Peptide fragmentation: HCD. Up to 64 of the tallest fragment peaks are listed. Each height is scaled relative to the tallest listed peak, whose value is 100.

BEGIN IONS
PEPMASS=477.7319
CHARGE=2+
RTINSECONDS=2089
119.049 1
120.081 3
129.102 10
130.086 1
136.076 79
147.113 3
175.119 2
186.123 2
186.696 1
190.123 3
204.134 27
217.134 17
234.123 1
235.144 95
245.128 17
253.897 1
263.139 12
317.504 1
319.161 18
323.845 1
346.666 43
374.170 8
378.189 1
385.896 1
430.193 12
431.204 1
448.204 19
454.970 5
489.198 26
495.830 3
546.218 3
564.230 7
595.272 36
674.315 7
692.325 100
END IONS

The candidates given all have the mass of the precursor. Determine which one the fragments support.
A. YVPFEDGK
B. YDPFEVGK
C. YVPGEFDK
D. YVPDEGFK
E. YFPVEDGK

Best fit: A

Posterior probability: 99%
Fragment annotation: 120.081 is F immonium | 129.102 is y1-H2O | 130.086 is y1-NH3 | 136.076 is Y immonium | 147.113 is y1 | 186.123 is y2-H2O | 204.134 is y2 | 235.144 is a2 | 245.128 is b2-H2O | 263.139 is b2 | 319.161 is y3 | 346.666 is y6^2+ | 374.170 is int. PFE | 430.193 is y4-H2O | 448.204 is y4 | 489.198 is int. PFED | 546.218 is int. PFEDG | 595.272 is y5 | 674.315 is y6-H2O | 692.325 is y6